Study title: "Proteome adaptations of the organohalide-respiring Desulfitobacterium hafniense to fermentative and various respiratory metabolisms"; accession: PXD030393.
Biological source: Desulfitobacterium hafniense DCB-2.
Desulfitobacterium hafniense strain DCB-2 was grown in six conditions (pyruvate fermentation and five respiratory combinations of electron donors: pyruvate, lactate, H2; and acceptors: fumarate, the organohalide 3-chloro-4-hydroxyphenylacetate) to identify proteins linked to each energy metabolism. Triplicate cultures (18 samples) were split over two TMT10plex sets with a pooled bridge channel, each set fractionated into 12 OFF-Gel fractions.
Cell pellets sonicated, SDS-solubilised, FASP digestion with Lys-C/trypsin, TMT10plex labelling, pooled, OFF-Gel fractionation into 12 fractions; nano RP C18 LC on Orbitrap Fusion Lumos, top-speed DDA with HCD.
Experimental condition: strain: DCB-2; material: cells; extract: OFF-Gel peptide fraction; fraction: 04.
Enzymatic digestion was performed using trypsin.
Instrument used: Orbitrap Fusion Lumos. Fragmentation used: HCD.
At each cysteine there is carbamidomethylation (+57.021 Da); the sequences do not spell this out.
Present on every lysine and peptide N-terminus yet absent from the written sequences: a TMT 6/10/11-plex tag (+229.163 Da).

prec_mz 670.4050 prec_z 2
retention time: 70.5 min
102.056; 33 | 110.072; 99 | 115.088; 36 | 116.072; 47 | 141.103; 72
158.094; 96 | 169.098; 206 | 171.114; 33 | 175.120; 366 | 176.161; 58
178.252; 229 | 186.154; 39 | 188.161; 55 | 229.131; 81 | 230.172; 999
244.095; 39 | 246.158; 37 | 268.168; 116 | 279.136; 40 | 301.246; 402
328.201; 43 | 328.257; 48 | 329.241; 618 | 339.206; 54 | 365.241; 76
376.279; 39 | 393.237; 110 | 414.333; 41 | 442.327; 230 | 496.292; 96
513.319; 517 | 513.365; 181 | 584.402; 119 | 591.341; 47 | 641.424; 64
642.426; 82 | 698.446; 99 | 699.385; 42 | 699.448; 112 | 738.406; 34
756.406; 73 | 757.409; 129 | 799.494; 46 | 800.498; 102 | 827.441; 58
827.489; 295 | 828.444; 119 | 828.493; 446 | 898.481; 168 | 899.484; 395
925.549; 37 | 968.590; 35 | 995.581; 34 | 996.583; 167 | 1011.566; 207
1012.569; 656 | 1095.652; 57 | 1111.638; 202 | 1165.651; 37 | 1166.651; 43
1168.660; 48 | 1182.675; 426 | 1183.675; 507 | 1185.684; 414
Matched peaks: y1 (175.120) | y2 (246.158) | y5 (513.319) | y7 (699.385) | y8 (756.406) | y9 (827.441) | y10 (898.481) | y11 (1011.566) | b1 (329.241) | b2 (442.327) | b3 (513.365) | b4 (584.402) | b5 (641.424) | b6 (698.446) | b7 (827.489) | b9 (995.581) | y1-NH3 (158.094) | y2-NH3 (229.131) | y3-NH3 (328.201) | y5-NH3 (496.292) | a1 (301.246) | a2 (414.333) | a7 (799.494) | internal GGE (244.095) | internal PAV (268.168) | internal PAVA (339.206) | imm E (102.056) | tag ion (230.172)
Possible peptides: {"VIAAGGEPAVAR": 0.99}
Modified residues: only the fixed ones
Theoretical neutral mass: 1338.7822 Da
Precursor error: +9.9 ppm
Matched intensity: 49%
Backbone bonds with an ion: 10 of 11
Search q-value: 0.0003
Measured neutral mass: 1338.795 Da
Residues whose order the peaks leave open: P8-A9